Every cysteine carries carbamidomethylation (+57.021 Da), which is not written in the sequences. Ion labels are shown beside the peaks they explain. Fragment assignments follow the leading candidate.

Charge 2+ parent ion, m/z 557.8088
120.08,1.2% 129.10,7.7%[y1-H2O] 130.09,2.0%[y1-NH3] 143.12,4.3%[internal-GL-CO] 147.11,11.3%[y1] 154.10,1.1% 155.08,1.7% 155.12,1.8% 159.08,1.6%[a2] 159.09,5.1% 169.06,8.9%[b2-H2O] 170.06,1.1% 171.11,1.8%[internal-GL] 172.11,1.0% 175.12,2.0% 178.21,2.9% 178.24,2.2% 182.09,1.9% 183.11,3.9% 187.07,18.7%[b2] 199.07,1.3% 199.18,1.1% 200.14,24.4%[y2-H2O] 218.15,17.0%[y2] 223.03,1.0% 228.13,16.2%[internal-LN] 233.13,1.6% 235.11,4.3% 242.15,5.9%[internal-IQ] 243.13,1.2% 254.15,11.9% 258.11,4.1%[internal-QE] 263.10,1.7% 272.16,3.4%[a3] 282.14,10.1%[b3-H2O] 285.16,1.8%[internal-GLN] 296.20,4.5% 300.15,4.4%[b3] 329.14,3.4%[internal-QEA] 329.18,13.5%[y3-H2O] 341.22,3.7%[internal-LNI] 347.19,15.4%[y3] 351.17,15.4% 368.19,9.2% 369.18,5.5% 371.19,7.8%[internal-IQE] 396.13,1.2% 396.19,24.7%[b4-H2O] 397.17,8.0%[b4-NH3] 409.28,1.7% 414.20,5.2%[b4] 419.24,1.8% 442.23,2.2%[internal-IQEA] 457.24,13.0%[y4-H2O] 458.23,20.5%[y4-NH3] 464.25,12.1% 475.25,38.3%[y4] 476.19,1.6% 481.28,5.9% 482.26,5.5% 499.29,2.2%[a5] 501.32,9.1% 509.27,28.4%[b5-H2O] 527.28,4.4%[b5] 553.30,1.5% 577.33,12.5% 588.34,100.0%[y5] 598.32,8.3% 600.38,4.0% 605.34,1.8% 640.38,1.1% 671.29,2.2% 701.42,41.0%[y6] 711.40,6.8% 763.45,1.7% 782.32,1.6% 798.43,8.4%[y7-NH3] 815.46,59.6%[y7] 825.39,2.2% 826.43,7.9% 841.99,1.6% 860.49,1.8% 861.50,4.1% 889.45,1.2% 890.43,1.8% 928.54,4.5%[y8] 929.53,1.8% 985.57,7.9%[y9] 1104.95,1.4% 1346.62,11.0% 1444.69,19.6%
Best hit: EGLNIIQEAK
Assignment confidence: 0.99
PTMs: none
Calculated monoisotopic mass: 1113.6030 Da
Mass error: +0.1 ppm
Share of listed intensity explained: 72%
Backbone bonds with an ion: 9 of 9
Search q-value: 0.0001
Protein match: Nesprin-1-like isoform X2 (LOC113497210, A0A7E5VVS2)
Protein positions: 11557-11566
Organism: Trichoplusia ni
Observed mass: 1113.603 Da
Stretches of unproven order: none

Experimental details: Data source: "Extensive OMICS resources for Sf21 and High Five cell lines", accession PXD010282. Organisms in this study: Spodoptera frugiperda and Trichoplusia ni. The sample: strain: High Five; material: cells; extract: tryptic peptides, high pH reversed-phase prefractionated; method: MaxQuant Andromeda peak list, HCD FTMS. The protein sample was treated with trypsin for digestion. Multiply charged fragments may be listed at their singly charged m/z, since the data were charge-deconvoluted.